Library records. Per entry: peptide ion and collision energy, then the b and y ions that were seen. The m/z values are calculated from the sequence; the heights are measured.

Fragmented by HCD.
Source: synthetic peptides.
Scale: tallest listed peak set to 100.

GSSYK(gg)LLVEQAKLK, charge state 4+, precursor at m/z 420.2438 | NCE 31
{145.061, 18} (b2)
{147.113, 24} (y1)
{260.197, 18} (y2)
{294.197, 3} (y5^2)
{358.719, 12} (y6^2)
{388.292, 11} (y3)
{395.156, 2} (b4)
{408.253, 62} (y7^2)
{459.329, 31} (y4)
{464.795, 35} (y8^2)
{482.961, 5} (y11^3)
{521.337, 15} (y9^2)
{587.388, 54} (y5)
{637.294, 22} (b5)
{642.406, 5} (y10^2)
{716.430, 100} (y6)
{750.378, 20} (b6)
{815.499, 43} (y7)
{928.583, 10} (y8)

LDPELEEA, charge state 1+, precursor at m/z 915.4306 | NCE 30
{219.098, 21} (y2)
{229.118, 8} (b2)
{326.171, 9} (b3)
{348.140, 7} (y3)
{455.214, 75} (b4)
{461.224, 17} (y4)
{568.298, 60} (b5)
{590.267, 3} (y5)
{687.320, 100} (y6)
{697.340, 54} (b6)
{826.383, 28} (b7)

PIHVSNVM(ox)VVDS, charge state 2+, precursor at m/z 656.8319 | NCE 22
{221.077, 15} (y2)
{320.145, 12} (y3)
{348.203, 2} (b3)
{374.211, 2} (b7^2)
{419.214, 4} (y4)
{447.271, 4} (b4)
{447.729, 57} (b8^2)
{497.263, 100} (b9^2)
{534.303, 1} (b5)
{546.797, 37} (b10^2)
{566.249, 3} (y5)
{604.311, 43} (b11^2)
{747.415, 7} (b7)
{894.450, 13} (b8)
{993.519, 20} (b9)
{1092.587, 7} (b10)

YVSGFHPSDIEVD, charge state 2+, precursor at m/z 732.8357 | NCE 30
{134.045, 10} (y1)
{233.113, 46} (y2)
{263.139, 24} (b2)
{350.171, 3} (b3)
{362.156, 2} (y3)
{495.719, 4} (b9^2)
{552.261, 3} (b10^2)
{616.783, 8} (b11^2)
{691.320, 24} (b6)
{774.352, 7} (y7)
{875.405, 2} (b8)
{911.411, 2} (y8)
{990.432, 18} (b9)
{1103.516, 26} (b10)
{1115.500, 3} (y10)
{1202.532, 25} (y11)
{1232.558, 100} (b11)
{1331.627, 2} (b12)

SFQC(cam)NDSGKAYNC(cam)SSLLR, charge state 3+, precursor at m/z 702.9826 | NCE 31
{175.119, 26} (y1)
{235.108, 44} (b2)
{288.203, 10} (y2)
{363.166, 16} (b3)
{368.195, 3} (y6^2)
{401.287, 6} (y3)
{425.216, 3} (y7^2)
{488.319, 22} (y4)
{523.197, 4} (b4)
{575.351, 40} (y5)
{606.314, 10} (y10^2)
{634.824, 15} (y11^2)
{678.340, 49} (y12^2)
{735.382, 41} (y6)
{735.854, 25} (y13^2)
{792.875, 56} (y14^2)
{849.425, 56} (y7)
{872.891, 100} (y15^2)
{936.920, 28} (y16^2)
{1012.488, 40} (y8)
{1083.525, 53} (y9)
{1268.642, 9} (y11)
{1355.674, 3} (y12)

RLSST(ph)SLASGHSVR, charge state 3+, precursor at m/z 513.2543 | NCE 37
{175.119, 22} (y1)
{249.643, 19} (y4^2)
{270.192, 3} (b2)
{274.187, 4} (y2)
{278.154, 13} (y5^2)
{321.670, 22} (y6^2)
{357.188, 11} (y7^2)
{357.224, 4} (b3)
{361.219, 31} (y3)
{444.257, 5} (b4)
{498.278, 22} (y4)
{555.300, 39} (y5)
{642.332, 100} (y6)
{712.303, 7} (b6)
{713.369, 71} (y7)
{825.387, 3} (b7)
{913.485, 2} (y9)

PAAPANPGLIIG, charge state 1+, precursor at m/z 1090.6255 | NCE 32
{169.097, 15} (b2)
{240.134, 36} (b3)
{337.187, 15} (b4)
{408.224, 40} (b5)
{522.267, 91} (b6)
{569.366, 100} (y6)
{619.320, 10} (b7)
{676.341, 14} (b8)
{683.409, 12} (y7)
{789.425, 50} (b9)
{851.499, 28} (y9)
{902.509, 41} (b10)
{922.536, 11} (y10)
{1015.594, 16} (b11)

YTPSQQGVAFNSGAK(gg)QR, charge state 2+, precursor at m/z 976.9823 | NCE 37
{175.119, 13} (y1)
{265.118, 4} (b2)
{303.178, 7} (y2)
{511.262, 2} (y8^2)
{545.315, 7} (y3)
{616.353, 5} (y4)
{673.374, 14} (y5)
{760.406, 22} (y6)
{874.449, 37} (y7)
{1021.517, 49} (y8)
{1092.554, 100} (y9)
{1191.623, 19} (y10)
{1248.644, 73} (y11)
{1376.703, 30} (y12)
{1504.761, 5} (y13)
{1591.794, 7} (y14)
{1688.846, 6} (y15)

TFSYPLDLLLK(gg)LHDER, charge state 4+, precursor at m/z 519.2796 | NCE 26
{175.119, 2} (y1)
{249.123, 16} (b2)
{304.162, 15} (y2)
{335.169, 2} (y5^2)
{336.155, 4} (b3)
{379.884, 5} (y8^3)
{417.579, 10} (y9^3)
{419.188, 5} (y3)
{455.921, 5} (y10^3)
{456.238, 16} (y6^2)
{499.219, 14} (b4)
{512.780, 77} (y7^2)
{525.967, 80} (y12^3)
{556.247, 7} (y4)
{569.322, 68} (y8^2)
{580.321, 8} (y13^3)
{596.271, 23} (b5)
{609.332, 4} (y14^3)
{625.864, 35} (y9^2)
{669.331, 9} (y5)
{683.378, 100} (y10^2)
{709.356, 2} (b6)
{739.920, 8} (y11^2)
{788.446, 55} (y12^2)
{824.383, 19} (b7)
{869.978, 2} (y13^2)
{911.469, 5} (y6)
{937.467, 6} (b8)
{1024.553, 3} (y7)

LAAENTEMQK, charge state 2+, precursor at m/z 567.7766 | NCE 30
{147.113, 8} (y1)
{185.128, 62} (b2)
{256.166, 14} (b3)
{275.171, 7} (y2)
{385.208, 3} (b4)
{406.212, 13} (y3)
{475.716, 4} (y8^2)
{511.235, 3} (y9^2)
{535.254, 9} (y4)
{636.302, 14} (y5)
{729.341, 1} (b7)
{750.345, 39} (y6)
{879.388, 33} (y7)
{950.425, 100} (y8)
{1021.462, 44} (y9)

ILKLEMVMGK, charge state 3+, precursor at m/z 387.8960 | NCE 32
{147.113, 41} (y1)
{204.134, 96} (y2)
{227.175, 9} (b2)
{335.175, 100} (y3)
{355.270, 14} (b3)
{434.243, 33} (y4)
{468.256, 30} (y8^2)
{468.354, 3} (b4)
{524.798, 5} (y9^2)
{565.284, 24} (y5)
{597.397, 7} (b5)
{694.326, 30} (y6)
{728.438, 3} (b6)
{807.410, 62} (y7)
{935.505, 7} (y8)